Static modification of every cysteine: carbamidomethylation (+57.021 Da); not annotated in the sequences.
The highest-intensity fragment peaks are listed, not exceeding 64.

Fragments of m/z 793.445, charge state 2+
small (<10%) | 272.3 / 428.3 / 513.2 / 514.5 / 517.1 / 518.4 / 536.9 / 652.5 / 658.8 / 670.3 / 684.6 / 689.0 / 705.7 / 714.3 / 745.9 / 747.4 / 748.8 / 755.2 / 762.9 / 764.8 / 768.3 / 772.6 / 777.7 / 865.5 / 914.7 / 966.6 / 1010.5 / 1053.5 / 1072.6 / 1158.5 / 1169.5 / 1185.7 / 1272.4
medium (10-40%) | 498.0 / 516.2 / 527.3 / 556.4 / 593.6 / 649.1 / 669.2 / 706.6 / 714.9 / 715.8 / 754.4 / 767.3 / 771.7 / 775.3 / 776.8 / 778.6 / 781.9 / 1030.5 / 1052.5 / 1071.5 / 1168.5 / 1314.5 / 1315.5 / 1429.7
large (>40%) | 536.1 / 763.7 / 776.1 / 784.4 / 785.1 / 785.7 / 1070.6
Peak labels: 272.3 = y2, 428.3 = y3, 498.0 = b5-H2O, 516.2 = b5, 517.1 = b5 iso1, 536.1 = y9²⁺, 556.4 = y4, 593.6 = y10²⁺, 669.2 = y5, 714.3 = y12²⁺, 784.4 = parent-H2O²⁺, 865.5 = y7-NH3, 966.6 = y8-NH3, 1030.5 = b10, 1052.5 = y9-H2O, 1070.6 = y9, 1071.5 = y9 iso1, 1158.5 = b11, 1168.5 = y10-NH3, 1169.5 = y10-NH3 iso1, 1185.7 = y10, 1314.5 = b12, 1315.5 = b12 iso1
Candidates:
#1 SANKDSTNVIKRPR (99%)
Mods: none | Molecular formula: C65H116N24O22 | Calculated monoisotopic mass: 1584.8696 Da | Intensity explained: 44% | Backbone bonds with an ion: 7 of 13 | From protein: Large ribosomal subunit assembly factor BipA (bipA, A0A2T5IRC9) | Position in protein: 552-565 | Protein's organism: Trichococcus patagoniensis | Measured neutral mass: 1584.875 Da

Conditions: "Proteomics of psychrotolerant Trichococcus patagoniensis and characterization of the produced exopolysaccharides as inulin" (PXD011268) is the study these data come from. The sample analysed here came from Trichococcus patagoniensis. Cells lysed by French press; 40 µg protein run briefly on SDS gel, Coomassie stained, reduced and carbamidomethylated, cut into 4 slices, in-gel trypsin digestion; nanoLC–LTQ-Orbitrap XL MS/MS. Conditions of this sample: strain: DSM 18806T; material: cells; treatment: growth at 0 °C; extract: French press lysate, in-gel tryptic digest; fraction: gel slice b. The protease used was trypsin. Method used for fragmentation: CID. MS2 resolution: low (0.5 m/z tolerance).